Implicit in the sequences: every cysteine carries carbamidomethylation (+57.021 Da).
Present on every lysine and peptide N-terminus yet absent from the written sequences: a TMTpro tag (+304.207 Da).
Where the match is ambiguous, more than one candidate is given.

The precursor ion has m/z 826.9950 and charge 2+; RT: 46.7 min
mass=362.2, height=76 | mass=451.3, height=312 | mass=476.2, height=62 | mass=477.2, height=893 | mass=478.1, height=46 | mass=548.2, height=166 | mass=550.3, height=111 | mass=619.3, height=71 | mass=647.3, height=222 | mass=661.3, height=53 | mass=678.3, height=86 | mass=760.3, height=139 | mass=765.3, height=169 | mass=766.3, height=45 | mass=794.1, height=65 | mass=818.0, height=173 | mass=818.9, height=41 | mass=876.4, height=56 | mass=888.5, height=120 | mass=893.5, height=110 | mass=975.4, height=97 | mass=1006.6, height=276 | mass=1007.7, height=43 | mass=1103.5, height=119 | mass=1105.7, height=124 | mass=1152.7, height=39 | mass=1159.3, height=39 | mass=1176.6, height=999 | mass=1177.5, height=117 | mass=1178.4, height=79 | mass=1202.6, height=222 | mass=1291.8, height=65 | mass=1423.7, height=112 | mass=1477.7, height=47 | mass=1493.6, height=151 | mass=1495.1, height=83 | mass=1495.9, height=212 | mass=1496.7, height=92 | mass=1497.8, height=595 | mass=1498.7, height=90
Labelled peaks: y1 (451.3) | y2 (550.3) | y3 (678.3) | y4 (765.3) | y5 (893.5) | y6 (1006.6) | y7 (1105.7) | y8 (1176.6) | y9 (1291.8) | b1 (362.2) | b2 (477.2) | b3 (548.2) | b4 (647.3) | b5 (760.3) | b6 (888.5) | b7 (975.4) | b8 (1103.5) | b9 (1202.6) | y3-NH3 (661.3) | y5-NH3 (876.4) | a4 (619.3) | parent-H2O++ (818.0) | b2 M+1 (478.1) | y4 M+1 (766.3) | y6 M+1 (1007.7) | y8 M+1 (1177.5)
Plausible peptides:
#1 GN(deam)AVLQSQVK	98%
Formula: C60[13C]14H127N15[15N]4O22
Theoretical neutral mass: 1651.9754 Da
Error: +0.0 ppm
Bond coverage: 9 of 9
Protein: Nebulette (NEBL, O76041)
Location: 329-338
Species: Homo sapiens
Observed mass: 1651.975 Da

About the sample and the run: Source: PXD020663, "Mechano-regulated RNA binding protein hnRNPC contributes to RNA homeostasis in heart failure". Species of origin: Homo sapiens. The digestion used trypsin. The mass spectrometer used was Orbitrap Fusion Lumos, with CID as the fragmentation method. Fragment m/z values are accurate only to about 0.5.